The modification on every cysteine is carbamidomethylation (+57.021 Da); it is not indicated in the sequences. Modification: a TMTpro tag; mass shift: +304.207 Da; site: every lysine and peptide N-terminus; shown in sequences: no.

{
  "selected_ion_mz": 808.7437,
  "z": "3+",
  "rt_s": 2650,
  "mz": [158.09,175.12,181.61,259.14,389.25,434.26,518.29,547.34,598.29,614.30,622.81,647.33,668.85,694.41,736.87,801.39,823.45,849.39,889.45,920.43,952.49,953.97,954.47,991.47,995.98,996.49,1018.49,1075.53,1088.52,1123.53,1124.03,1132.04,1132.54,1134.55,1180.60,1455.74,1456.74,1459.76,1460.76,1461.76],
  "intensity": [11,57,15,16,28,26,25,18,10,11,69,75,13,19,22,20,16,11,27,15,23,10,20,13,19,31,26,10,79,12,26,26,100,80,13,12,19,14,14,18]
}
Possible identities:
1. ELFEELDRPAASDEELTR, 99%
Elemental formula: C98[13C]7H167N25[15N]2O38
Precursor mass error: -2.0 ppm
Intensity explained: 67%
Cleavages seen: 14 of 17
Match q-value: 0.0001
Observed mass: 2423.209 Da
Order taken from the database: L6-D7, S12-D13, L16-T17
Assignments: 158.09: y1-NH3 | 175.12: y1 | 259.14: y2-NH3 | 389.25: y3 | 434.26: b1 | 518.29: y4 | 547.34: b2 | 614.30: y11-NH3++ | 622.81: y11++ | 647.33: y5 | 668.85: b8++ | 694.41: b3 | 736.87: y13++ | 801.39: y14++ | 823.45: b4 | 849.39: y7 | 889.45: b13++ | 920.43: y8 | 952.49: b5 | 953.97: b14++ | 954.47: b14++ isotope | 991.47: y9 | 995.98: y17++ | 996.49: y17++ isotope | 1018.49: b15++ | 1088.52: y10 | 1180.60: b7

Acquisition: The origin of the sample is Homo sapiens. Sample details: material: Merkel cell carcinoma cells. Digest: trypsin. Instrument = Orbitrap Eclipse; fragmentation = HCD.